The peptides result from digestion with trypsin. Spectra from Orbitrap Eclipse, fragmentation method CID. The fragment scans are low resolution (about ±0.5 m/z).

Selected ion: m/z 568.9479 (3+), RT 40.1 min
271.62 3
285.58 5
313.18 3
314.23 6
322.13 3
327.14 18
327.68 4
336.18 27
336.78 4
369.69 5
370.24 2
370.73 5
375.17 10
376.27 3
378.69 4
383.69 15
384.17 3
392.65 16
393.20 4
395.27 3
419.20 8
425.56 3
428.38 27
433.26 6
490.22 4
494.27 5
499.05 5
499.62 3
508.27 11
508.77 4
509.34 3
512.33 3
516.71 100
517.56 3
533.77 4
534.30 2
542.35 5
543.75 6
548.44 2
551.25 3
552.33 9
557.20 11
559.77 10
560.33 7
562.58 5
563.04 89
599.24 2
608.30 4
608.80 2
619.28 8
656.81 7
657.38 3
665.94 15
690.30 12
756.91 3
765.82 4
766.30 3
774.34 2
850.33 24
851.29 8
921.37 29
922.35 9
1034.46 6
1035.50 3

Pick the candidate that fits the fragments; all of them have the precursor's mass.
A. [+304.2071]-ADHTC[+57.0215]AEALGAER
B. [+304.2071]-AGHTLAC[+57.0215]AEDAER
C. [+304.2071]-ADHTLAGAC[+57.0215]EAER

B
b and y ions that find a matching peak: 5 for A, 19 for B and 5 for C.

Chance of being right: 99%
Peak labels: 336.18 (b4^2+); 375.17 (y3); 392.65 (b5^2+); 428.38 (b6^2+); 433.26 (b2); 490.22 (y4); 508.27 (b7^2+); 542.35 (a3); 543.75 (b8^2+); 552.33 (b3-H2O); 563.04 (p-H2O^3+); 608.30 (b9^2+); 619.28 (y5); 665.94 (b10^2+); 690.30 (y6); 765.82 (b12^2+); 850.33 (y7); 851.29 (y7 M+1); 921.37 (y8); 922.35 (y8 M+1); 1034.46 (y9); 1035.50 (y9 M+1)